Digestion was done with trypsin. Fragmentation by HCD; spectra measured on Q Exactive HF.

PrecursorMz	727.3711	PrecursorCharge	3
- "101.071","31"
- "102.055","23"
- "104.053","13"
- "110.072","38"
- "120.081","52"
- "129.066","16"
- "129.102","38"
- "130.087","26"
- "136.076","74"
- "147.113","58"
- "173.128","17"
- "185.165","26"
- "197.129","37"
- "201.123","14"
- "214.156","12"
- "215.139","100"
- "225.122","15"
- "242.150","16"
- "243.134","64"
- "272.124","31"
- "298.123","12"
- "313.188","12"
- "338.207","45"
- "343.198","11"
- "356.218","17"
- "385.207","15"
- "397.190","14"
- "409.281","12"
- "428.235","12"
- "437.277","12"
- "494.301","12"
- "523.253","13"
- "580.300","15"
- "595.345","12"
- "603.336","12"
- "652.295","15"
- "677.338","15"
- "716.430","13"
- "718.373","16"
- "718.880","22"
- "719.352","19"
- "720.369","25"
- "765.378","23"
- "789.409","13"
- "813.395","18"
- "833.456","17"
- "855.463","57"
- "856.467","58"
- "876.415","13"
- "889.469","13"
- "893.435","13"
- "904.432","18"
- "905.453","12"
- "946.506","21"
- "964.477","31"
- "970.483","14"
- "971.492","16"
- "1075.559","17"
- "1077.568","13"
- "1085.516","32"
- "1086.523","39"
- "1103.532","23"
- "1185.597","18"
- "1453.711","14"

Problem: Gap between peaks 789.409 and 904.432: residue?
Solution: The peaks are 115.023 apart, matching aspartate (D) with residue mass 115.027.

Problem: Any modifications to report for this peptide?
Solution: None to report.

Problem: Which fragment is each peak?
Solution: y1 at 147.113, y4 at 523.253, y5 at 652.295, y6 at 765.378, y7 at 893.435, y8 at 964.477, y9 at 1077.568, b3 2+ at 201.123, b7 at 789.409, b8 at 904.432, b10 at 1103.532, y1-H2O at 129.102, y1-NH3 at 130.087, y7-NH3 at 876.415, b10-H2O at 1085.516, b10-NH3 at 1086.523, int. QAL at 313.188, imm Q at 101.071, imm E at 102.055, imm M at 104.053, imm F at 120.081

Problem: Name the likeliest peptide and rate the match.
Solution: MIRGMSIDQALAQLEFNDK 0.99

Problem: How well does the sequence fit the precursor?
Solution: The calculated value is m/z 727.3661, and the resulting error is +6.8 ppm.

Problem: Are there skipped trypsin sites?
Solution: The enzyme failed to cut after R3, giving a count of 1.

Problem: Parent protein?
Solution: Large ribosomal subunit protein uL22m (Mrpl22, Q8BU88), residues 87 to 105.